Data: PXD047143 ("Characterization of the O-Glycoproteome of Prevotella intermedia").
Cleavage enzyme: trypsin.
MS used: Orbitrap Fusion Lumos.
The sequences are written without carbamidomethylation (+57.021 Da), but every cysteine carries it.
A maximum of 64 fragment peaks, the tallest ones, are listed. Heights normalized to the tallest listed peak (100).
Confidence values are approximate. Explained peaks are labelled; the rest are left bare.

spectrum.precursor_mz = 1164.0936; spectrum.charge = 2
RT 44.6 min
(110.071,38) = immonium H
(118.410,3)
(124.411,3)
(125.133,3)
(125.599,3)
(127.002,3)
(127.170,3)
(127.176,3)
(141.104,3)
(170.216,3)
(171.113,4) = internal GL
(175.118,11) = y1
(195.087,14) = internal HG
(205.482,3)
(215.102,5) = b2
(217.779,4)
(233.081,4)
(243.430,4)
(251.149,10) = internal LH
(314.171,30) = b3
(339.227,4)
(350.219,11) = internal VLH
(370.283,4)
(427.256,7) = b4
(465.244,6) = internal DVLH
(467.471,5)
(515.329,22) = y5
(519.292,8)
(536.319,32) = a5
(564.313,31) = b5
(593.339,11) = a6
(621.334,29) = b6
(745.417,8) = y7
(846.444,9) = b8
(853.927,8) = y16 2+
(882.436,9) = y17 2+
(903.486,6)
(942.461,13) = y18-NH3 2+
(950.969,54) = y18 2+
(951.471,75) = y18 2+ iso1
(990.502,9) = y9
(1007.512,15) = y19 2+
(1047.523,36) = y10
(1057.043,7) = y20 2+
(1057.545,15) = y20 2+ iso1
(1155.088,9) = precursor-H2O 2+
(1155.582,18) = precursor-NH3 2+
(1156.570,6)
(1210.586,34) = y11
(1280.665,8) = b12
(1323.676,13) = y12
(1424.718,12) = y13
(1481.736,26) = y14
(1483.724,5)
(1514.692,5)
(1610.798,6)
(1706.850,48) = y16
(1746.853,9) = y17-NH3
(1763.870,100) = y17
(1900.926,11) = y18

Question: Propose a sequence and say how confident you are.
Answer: VDVLHGPQGTLYGMNTEGGLIR (very high)

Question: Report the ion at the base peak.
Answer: The peak at m/z 1763.870 comes from y17, that is, the last 17 residues (GPQGTLYGMNTEGGLIR), charge 1+.

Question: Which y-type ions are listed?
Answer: y1, y5, y7, y9, y10, y11, y12, y13, y14, y16, y17, y18, y19 and y20.

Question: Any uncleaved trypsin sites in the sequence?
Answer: None were missed.